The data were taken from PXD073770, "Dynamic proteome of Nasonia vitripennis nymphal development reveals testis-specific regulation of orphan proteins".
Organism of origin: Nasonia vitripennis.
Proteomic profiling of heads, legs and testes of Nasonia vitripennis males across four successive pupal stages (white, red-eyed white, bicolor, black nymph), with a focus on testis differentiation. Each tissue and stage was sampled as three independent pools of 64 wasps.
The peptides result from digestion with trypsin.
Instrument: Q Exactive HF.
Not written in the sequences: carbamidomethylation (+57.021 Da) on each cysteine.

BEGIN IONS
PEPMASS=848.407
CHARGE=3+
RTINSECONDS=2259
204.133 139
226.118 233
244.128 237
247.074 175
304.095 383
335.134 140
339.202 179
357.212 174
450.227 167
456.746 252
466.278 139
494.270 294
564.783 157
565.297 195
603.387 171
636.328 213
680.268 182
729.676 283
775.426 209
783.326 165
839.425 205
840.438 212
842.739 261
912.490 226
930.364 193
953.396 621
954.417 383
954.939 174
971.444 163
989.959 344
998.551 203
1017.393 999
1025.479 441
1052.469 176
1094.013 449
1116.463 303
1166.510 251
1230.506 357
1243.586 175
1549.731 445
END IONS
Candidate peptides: {"DKIHAAGFMTEVDTDHGDTLNKK": "90%"}
Modifications: none
Chemical formula: C108H171N31O38S
Calculated monoisotopic mass: 2542.2122 Da
Bond coverage: 10 of 22
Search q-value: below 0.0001
Measured neutral mass: 2542.199 Da
Order not fixed by the main ion series: D1-K2, A6-F8, M9-V12, T14-D15, G17-D18, T19-K23
Matched peaks: 226.118 is b2-H2O, 244.128 is b2, 339.202 is b3-H2O, 357.212 is b3, 456.746 is y8^2, 466.278 is a4, 494.270 is b4, 564.783 is y10^2, 603.387 is y5, 729.676 is y20^3, 775.426 is y7, 840.438 is b8, 842.739 is p-NH3^3, 912.490 is y8, 989.959 is y18^2, 1025.479 is y19^2, 1094.013 is y20^2, 1243.586 is y11